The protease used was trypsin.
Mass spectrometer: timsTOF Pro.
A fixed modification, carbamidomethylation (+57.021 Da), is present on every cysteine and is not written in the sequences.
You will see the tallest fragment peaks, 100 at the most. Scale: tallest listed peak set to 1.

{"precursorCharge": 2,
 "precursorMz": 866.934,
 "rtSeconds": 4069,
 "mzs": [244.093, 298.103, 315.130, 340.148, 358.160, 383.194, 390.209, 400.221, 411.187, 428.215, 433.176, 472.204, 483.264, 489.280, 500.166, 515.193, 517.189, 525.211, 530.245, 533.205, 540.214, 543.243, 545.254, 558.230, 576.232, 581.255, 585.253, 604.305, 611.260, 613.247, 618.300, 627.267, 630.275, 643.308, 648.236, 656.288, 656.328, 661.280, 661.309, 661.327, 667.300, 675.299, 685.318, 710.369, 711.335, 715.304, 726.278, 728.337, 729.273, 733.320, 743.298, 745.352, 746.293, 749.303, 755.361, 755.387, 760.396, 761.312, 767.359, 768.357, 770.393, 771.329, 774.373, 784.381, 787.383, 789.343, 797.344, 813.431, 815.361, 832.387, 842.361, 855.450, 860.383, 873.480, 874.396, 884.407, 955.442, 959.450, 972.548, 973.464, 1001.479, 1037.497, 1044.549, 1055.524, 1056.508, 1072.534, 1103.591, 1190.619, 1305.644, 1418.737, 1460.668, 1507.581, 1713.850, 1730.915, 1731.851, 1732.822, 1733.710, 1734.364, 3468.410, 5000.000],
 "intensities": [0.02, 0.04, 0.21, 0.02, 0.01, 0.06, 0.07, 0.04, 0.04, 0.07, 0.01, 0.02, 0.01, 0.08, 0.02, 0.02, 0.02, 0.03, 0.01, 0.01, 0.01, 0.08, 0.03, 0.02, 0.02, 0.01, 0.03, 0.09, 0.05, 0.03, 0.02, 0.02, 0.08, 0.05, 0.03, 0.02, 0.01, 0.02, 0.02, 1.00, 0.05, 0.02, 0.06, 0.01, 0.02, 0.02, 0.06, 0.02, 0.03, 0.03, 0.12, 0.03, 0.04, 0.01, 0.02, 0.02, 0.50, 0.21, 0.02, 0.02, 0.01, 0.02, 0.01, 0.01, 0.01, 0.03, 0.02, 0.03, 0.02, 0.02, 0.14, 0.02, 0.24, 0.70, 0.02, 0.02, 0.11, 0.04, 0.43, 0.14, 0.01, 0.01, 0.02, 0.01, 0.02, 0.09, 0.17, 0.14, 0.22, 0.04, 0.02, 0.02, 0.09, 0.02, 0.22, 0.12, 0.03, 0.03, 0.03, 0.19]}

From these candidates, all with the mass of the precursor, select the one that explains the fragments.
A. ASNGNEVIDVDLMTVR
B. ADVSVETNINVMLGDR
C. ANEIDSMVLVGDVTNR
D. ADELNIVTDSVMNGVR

C fits best.

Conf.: secure
Annotated peaks:
y3 390.209
y4 489.280
y5 604.305
y6 661.327
y7 760.396
y8 873.480
y9 972.548
y10 1103.591
y11 1190.619
y12 1305.644
y13 1418.737
b3 315.130
b4 428.215
b5 543.243
b6 630.275
b7 761.312
b8 860.383
b9 973.464
b10 1072.534
y6-H2O 643.308
b3-NH3 298.103
b4-NH3 411.187
b6-NH3 613.247
b7-H2O 743.298
b8-H2O 842.361
a4 400.221
a7 733.320
a8 832.387
int. NE 244.093
int. EID-H2O 340.148
int. EID 358.160
int. DSMV 433.176
int. NEID 472.204